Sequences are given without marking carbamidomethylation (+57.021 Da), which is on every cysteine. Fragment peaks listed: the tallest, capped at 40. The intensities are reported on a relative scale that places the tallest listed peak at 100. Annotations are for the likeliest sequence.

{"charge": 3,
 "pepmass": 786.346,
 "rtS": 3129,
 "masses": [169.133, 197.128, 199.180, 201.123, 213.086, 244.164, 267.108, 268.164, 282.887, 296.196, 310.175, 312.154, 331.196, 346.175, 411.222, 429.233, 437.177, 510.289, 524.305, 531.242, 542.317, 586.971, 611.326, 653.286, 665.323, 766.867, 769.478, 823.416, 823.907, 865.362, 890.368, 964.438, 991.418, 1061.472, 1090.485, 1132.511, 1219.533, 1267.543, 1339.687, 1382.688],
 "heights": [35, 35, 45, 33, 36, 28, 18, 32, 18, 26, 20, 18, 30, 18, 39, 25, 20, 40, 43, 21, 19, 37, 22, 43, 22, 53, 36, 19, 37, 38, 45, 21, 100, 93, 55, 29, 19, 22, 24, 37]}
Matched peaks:
244.164 y2
267.108 b2
312.154 int(PDV)
331.196 y3
437.177 b4-H2O
653.286 b6
865.362 b8
890.368 y8
964.438 b9
991.418 y9
1090.485 y10
1219.533 y11
1267.543 b12
Putative IDs:
1) EHSTPTPDVSSEVTDDAEESPK (confidence 90%)
Bond coverage: 10 of 21
Measured neutral mass: 2356.016 Da

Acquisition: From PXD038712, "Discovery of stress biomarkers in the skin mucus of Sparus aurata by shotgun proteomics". The sample was sourced from Sparus aurata. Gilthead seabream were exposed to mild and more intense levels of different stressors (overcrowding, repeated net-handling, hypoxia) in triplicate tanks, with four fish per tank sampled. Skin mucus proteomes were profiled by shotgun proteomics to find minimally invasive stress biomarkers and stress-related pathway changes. The sample: material: skin mucus; treatment: repeated net-handling. The enzyme used for digestion was trypsin. Source instrument: Q Exactive.